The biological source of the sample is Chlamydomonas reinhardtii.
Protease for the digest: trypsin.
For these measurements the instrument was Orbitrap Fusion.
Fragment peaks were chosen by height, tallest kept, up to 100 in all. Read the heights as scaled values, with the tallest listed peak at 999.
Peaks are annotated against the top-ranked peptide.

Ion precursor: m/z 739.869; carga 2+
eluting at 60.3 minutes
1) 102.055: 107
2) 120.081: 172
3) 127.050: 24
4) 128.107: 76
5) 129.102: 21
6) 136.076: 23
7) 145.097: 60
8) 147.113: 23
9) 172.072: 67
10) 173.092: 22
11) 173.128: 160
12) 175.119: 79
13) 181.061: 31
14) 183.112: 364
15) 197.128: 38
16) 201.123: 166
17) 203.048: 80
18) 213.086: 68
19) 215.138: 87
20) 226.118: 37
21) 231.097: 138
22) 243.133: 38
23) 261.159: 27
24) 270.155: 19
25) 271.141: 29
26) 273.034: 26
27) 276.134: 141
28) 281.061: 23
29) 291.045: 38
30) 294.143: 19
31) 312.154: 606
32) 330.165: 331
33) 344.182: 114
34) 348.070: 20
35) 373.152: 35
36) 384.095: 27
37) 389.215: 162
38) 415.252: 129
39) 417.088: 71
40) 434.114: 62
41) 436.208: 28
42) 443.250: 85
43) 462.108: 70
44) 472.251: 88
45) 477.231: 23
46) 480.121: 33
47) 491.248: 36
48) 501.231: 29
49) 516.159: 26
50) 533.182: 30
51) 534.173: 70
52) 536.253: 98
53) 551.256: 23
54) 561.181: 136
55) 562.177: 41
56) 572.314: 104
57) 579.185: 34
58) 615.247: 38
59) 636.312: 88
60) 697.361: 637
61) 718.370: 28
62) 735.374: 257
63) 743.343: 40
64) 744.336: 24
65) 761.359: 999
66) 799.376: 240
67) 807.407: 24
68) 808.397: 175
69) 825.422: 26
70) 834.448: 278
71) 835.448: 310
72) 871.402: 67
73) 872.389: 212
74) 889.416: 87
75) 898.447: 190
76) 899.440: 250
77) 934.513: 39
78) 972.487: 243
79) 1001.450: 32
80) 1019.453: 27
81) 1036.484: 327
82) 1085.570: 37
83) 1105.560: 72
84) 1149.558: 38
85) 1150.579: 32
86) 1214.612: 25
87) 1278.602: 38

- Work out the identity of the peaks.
    147.11 y(1)+
  389.22 y(4)+
  536.25 y(5)+
  761.36 y(7)+
  889.42 y(8)+
  1036.48 y(9)+
  1149.56 y(10)+
  1278.60 y(11)+
  201.12 b(2)+
  330.17 b(3)+
  443.25 b(4)+
  718.37 b(6)+
  129.10 y(1)-H2O+
  472.25 y(5)-CH4SO+
  697.36 y(7)-CH4SO+
  744.34 y(7)-NH3+
  825.42 y(8)-CH4SO+
  872.39 y(8)-NH3+
  972.49 y(9)-CH4SO+
  1019.45 y(9)-NH3+
  1085.57 y(10)-CH4SO+
  1214.61 y(11)-CH4SO+
  183.11 b(2)-H2O+
  312.15 b(3)-H2O+
  572.31 b(5)-H2O+
  173.13 a(2)+
  415.25 a(4)+
  213.09 internal TE-H2O
  215.14 internal EI-CO
  226.12 internal QP
  231.10 internal TE
  243.13 internal EI
  261.16 internal IF
  276.13 internal FQ
  344.18 internal TEI
  373.15 internal PQM[Oxidation]
  491.25 internal TEIF
  102.06 immonium E
  120.08 immonium F

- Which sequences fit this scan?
  1. VTEIFQPQM[Oxidation]GGQK [0.99]

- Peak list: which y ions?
  y1, y4, y5, y7, y8, y9, y10 and y11.

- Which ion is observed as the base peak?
  Ion: y(7)+. m/z: 761.359. Corresponds to the last 7 residues (PQMGGQK), charge 1+.

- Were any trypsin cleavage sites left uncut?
  No site was missed.